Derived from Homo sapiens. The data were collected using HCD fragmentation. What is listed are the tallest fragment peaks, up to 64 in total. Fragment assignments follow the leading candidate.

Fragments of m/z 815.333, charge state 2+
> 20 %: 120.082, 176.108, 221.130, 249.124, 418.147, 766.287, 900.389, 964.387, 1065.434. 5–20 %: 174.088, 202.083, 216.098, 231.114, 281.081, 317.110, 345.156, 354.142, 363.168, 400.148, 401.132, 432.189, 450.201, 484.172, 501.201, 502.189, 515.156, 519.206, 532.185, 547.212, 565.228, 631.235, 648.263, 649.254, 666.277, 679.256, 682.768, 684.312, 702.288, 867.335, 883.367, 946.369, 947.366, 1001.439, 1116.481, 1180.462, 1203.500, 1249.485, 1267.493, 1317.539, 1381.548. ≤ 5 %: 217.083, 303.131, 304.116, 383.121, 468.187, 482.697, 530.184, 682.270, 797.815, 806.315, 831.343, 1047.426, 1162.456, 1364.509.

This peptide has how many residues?
The peptide has 14 residues.

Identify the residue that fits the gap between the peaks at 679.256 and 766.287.
The interval measures 87.031 and matches serine (S), residue mass 87.032.

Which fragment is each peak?
281.081  y2+
532.185  y4+
679.256  y5+
766.287  y6+
867.335  y7+
964.387  y8+
482.697  y8++
1065.434  y9+
1180.462  y10+
1267.493  y11+
1381.548  y12+
249.124  b2+
363.168  b3+
450.201  b4+
565.228  b5+
666.277  b6+
217.083  y2-CH4SO+
354.142  y3-CH4SO+
468.187  y4-CH4SO+
515.156  y4-NH3+
702.288  y6-CH4SO+
900.389  y8-CH4SO+
946.369  y8-H2O+
947.366  y8-NH3+
1001.439  y9-CH4SO+
1047.426  y9-H2O+
1162.456  y10-H2O+
1203.500  y11-CH4SO+
1249.485  y11-H2O+
1317.539  y12-CH4SO+
1364.509  y12-NH3+
682.270  y12-H2O++
231.114  b2-H2O+
345.156  b3-H2O+
432.189  b4-H2O+
547.212  b5-H2O+
648.263  b6-H2O+
649.254  b6-NH3+
221.130  a2+
174.088  internal NS-CO
202.083  internal NS
216.098  internal TN
303.131  internal TNS
304.116  internal SDT
317.110  internal NSD
684.312  internal PTSFNH
120.082  immonium F
682.768  y12-H2O++ M+1

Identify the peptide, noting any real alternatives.
FTNSDTPTSFNHM(ox)D (0.99)

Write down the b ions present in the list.
b2, b3, b4, b5 and b6.

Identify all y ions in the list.
y2, y4, y5, y6, y7, y8, y9, y10, y11 and y12.